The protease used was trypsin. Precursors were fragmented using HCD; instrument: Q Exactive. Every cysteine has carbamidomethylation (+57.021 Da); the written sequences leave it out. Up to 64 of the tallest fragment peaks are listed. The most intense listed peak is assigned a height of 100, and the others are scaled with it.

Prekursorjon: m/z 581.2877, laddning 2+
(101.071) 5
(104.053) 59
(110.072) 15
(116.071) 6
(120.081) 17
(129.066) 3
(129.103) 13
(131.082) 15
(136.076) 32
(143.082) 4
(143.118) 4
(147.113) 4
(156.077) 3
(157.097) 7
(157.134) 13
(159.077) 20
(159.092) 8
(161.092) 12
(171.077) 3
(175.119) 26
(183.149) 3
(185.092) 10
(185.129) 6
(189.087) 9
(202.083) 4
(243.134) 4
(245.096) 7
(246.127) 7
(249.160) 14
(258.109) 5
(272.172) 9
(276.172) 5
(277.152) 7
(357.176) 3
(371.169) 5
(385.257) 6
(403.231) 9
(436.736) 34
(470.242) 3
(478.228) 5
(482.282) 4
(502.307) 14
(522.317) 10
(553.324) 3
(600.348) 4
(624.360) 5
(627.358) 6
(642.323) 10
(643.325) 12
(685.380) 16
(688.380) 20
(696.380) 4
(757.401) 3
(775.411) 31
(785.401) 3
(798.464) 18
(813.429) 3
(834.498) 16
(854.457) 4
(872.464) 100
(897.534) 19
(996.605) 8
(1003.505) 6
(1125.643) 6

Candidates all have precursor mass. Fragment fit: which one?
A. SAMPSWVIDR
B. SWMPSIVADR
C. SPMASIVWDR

A, SAMPSWVIDR. Matching the b and y ions to the spectrum gives 8 for A, 1 for B and 4 for C.

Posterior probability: 99%
Fragment matches:
imm(M)	104.053
a2+	131.082
int(PS-CO)	157.097
b2+	159.077
imm(W)	159.092
y1+	175.119
int(PS)	185.092
int(PSW)	371.169
y3+	403.231
y7++	436.736
int(PSWV)	470.242
y5+	688.380
y6-H2O+	757.401
y6+	775.411
y7-H2O+	854.457
y7+	872.464
y8+	1003.505
Probable co-eluting peptide: TSNSTGAEVVLYHLPR/3 at m/z 581.97, with b2+ 189.087, y2+ 272.172, y3+ 385.257, y4+ 522.317, y5+ 685.380, y6+ 798.464, y7+ 897.534, y8+ 996.605, y9+ 1125.643